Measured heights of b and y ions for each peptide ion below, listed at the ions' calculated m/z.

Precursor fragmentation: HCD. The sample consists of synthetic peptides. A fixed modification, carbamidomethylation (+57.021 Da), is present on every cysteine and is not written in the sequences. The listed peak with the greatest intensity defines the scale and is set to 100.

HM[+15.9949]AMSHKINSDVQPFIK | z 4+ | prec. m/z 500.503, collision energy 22
[
> [147.113] 5 y1
> [252.663] 11 y4 2+
> [260.197] 4 y2
> [316.692] 2 y5 2+
> [366.226] 5 y6 2+
> [423.522] 51 b11 3+
> [456.545] 25 b12 3+
> [499.231] 64 b13 3+
> [504.318] 100 y4
> [531.582] 2 b14 3+
> [533.750] 2 b9 2+
> [577.266] 4 b10 2+
> [580.605] 2 b15 3+
> [621.315] 6 y16 3+
> [632.377] 25 y5
> [634.779] 42 b11 2+
> [684.313] 35 b12 2+
> [731.445] 14 y6
> [748.343] 14 b13 2+
> [846.472] 2 y7
]

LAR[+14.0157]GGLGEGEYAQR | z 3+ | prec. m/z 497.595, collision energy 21
[
> [175.119] 7 y1
> [269.143] 25 y4 2+
> [303.178] 14 y2
> [320.200] 3 b7 2+
> [333.664] 3 y5 2+
> [355.245] 1 b3
> [362.175] 20 y6 2+
> [374.215] 52 y3
> [384.722] 39 b8 2+
> [413.233] 27 b9 2+
> [426.696] 3 y7 2+
> [455.207] 5 y8 2+
> [469.288] 3 b5
> [477.754] 56 b10 2+
> [537.278] 100 y4
> [559.285] 14 b11 2+
> [582.372] 25 b6
> [594.804] 4 b12 2+
> [639.394] 25 b7
> [653.829] 2 y12 2+
> [658.833] 1 b13 2+
> [666.321] 19 y5
> [689.347] 3 y13 2+
> [723.342] 60 y6
> [768.436] 46 b8
> [825.458] 18 b9
> [852.385] 5 y7
> [909.406] 4 y8
> [954.500] 25 b10
]

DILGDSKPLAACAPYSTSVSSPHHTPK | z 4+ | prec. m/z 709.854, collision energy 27
[
> [147.113] 3 y1
> [229.118] 81 b2
> [244.166] 13 y2
> [342.202] 13 b3
> [345.213] 6 y3
> [399.224] 4 b4
> [402.212] 3 y7 2+
> [445.728] 3 y8 2+
> [482.272] 3 y4
> [508.920] 24 y14 3+
> [532.599] 4 y15 3+
> [541.298] 3 b11 2+
> [585.942] 1 y16 3+
> [589.302] 6 y11 2+
> [632.818] 9 y12 2+
> [656.832] 1 b13 2+
> [703.346] 6 y20 3+
> [714.349] 10 y13 2+
> [716.384] 10 y6
> [746.044] 4 y21 3+
> [762.876] 100 y14 2+
> [775.055] 17 y22 3+
> [798.394] 23 y15 2+
> [803.416] 6 y7
> [813.397] 7 y23 3+
> [832.404] 84 y24 3+
> [865.083] 7 b25 3+
> [870.099] 93 y25 3+
> [878.410] 16 y16 2+
> [890.448] 17 y8
> [913.928] 13 y17 2+
> [939.515] 3 b9
> [949.447] 9 y18 2+
> [989.516] 4 y9
> [1005.989] 3 y19 2+
> [1010.552] 4 b10
> [1054.515] 47 y20 2+
> [1076.548] 9 y10
> [1081.589] 6 b11
> [1177.596] 4 y11
> [1264.628] 6 y12
> [1312.657] 4 b13
> [1524.744] 4 y14
]

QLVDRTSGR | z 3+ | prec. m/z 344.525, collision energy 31
[
> [175.119] 16 y1
> [232.140] 4 y2
> [288.664] 44 y5 2+
> [319.172] 10 y3
> [346.178] 66 y6 2+
> [395.712] 100 y7 2+
> [420.220] 17 y4
> [429.227] 3 b8 2+
> [452.254] 16 y8 2+
]

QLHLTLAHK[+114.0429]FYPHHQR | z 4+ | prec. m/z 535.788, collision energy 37
[
> [175.119] 41 y1
> [220.622] 34 y3 2+
> [242.150] 5 b2
> [289.151] 16 y4 2+
> [303.178] 32 y2
> [337.678] 23 y5 2+
> [379.209] 10 b3
> [419.209] 5 y6 2+
> [440.236] 88 y3
> [455.230] 20 y9 3+
> [478.909] 6 y10 3+
> [492.744] 5 y7 2+
> [516.604] 11 y11 3+
> [550.287] 7 y12 3+
> [577.295] 43 y4
> [587.981] 6 y13 3+
> [613.325] 7 b14 3+
> [613.812] 22 y8 2+
> [674.348] 100 y5
> [682.342] 23 y9 2+
> [717.861] 16 y10 2+
> [774.403] 10 y11 2+
> [824.926] 14 y12 2+
> [837.411] 29 y6
> [914.521] 5 b8
> [984.480] 38 y7
> [1226.618] 18 y8
]

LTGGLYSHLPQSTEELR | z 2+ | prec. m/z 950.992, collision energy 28
[
> [175.119] 5 y1
> [215.139] 1 b2
> [288.203] 7 y2
> [329.182] 4 b4
> [442.266] 2 b5
> [605.329] 5 b6
> [648.831] 2 y11 2+
> [730.362] 7 y12 2+
> [734.368] 5 y6
> [815.415] 4 y14 2+
> [829.420] 16 b8
> [843.926] 15 y15 2+
> [862.427] 2 y7
> [894.450] 10 y16 2+
> [942.504] 76 b9
> [959.479] 100 y8
> [1072.563] 18 y9
> [1209.622] 16 y10
> [1296.654] 17 y11
> [1459.718] 6 y12
]

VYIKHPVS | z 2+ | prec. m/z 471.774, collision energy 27
[
> [106.050] 5 y1
> [205.118] 5 y2
> [263.139] 55 b2
> [284.166] 2 y5 2+
> [302.171] 31 y3
> [340.708] 9 y6 2+
> [369.719] 14 b6 2+
> [376.223] 6 b3
> [419.253] 32 b7 2+
> [422.240] 48 y7 2+
> [439.230] 16 y4
> [567.325] 32 y5
> [641.377] 17 b5
> [680.409] 100 y6
> [738.430] 11 b6
> [843.472] 38 y7
]